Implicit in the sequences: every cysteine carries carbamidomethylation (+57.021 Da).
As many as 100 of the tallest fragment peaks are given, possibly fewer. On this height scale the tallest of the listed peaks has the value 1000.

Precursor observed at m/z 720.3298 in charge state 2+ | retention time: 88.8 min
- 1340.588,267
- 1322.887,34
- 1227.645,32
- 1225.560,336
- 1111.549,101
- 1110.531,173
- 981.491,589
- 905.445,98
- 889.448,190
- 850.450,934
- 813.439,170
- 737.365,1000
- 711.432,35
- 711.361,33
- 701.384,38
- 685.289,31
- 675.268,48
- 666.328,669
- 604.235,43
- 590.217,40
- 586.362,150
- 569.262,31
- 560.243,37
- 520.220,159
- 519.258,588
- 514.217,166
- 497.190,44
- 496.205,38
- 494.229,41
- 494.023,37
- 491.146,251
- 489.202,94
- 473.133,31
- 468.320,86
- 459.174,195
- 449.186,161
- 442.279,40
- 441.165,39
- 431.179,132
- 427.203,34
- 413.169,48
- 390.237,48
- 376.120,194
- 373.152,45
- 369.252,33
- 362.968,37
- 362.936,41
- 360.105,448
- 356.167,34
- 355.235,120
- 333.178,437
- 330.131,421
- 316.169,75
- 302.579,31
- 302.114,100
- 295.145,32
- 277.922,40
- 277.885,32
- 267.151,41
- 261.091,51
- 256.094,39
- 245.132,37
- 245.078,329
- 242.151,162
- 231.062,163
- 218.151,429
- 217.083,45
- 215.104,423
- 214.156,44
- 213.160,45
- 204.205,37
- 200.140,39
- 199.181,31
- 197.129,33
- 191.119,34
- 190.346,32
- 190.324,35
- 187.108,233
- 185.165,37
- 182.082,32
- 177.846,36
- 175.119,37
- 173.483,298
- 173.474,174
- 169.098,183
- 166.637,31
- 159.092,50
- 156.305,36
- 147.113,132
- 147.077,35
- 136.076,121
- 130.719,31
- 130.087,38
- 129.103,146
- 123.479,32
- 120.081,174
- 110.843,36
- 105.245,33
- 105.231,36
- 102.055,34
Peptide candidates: {"VDDEMLAFWDAK": 0.99}
Mods: none; Calculated mass: 1438.6439 Da; Matched intensity: 72%; Bond coverage: 11 of 11; Protein match: phosphoenolpyruvate--glycerone phosphotransferase (DVU_0979, Q72DF0); Neutral mass: 1438.645 Da; Residues whose order the peaks leave open: none
Labelled peaks: 737.37 [y6]; 850.45 [y7]; 666.33 [y5]; 981.49 [y8]; 519.26 [y4]; 360.11 [int. DDE]; 333.18 [y3]; 218.15 [y2]; 215.10 [b2]; 330.13 [b3]; 1225.56 [y10]; 245.08 [int. DE]; 1340.59 [y11]; 491.15 [int. DDEM]; 187.11 [a2]; 459.17 [b4]; 376.12 [int. DEM]; 120.08 [imm F]; 1110.53 [y9]; 231.06 [int. DD]; 449.19 [int. FWD]; 520.22 [int. AFWD]; 129.10 [y1-H2O]; 431.18 [a4]; 147.11 [y1]; 302.11 [int. WD]; 489.20 [int. DEML]; 316.17 [int. MLA]; 261.09 [int. EM]; 159.09 [imm W]; 217.08 [int. DE-CO]; 373.15 [int. WDA]; 590.22 [b5]; 441.17 [b4-H2O]; 200.14 [y2-H2O]; 130.09 [y1-NH3]; 245.13 [int. ML]; 102.06 [imm E]; 685.29 [b6-H2O]

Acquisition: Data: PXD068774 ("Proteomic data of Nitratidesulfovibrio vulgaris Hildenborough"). Sample: Nitratidesulfovibrio vulgaris str. Hildenborough. Cell pellets freeze-thaw lysed, deoxycholate, DTT/IAA, in-solution trypsin digestion, BSA spike, C18 ziptip desalting; nanoLC C18 120-min gradient, Orbitrap Fusion positive mode, CID MS2 in ion trap, label-free. Sample details: strain: Hildenborough DSM 644; material: whole cell pellet; treatment: no sulfamethoxazole; dose: 0 µM; medium: hydrogen, acetate, sulfate; time: day 31, late stationary phase; extract: tryptic digest of crude extract. The protein sample was treated with trypsin for digestion. Mass spectrometer Orbitrap Fusion, fragmentation HCD.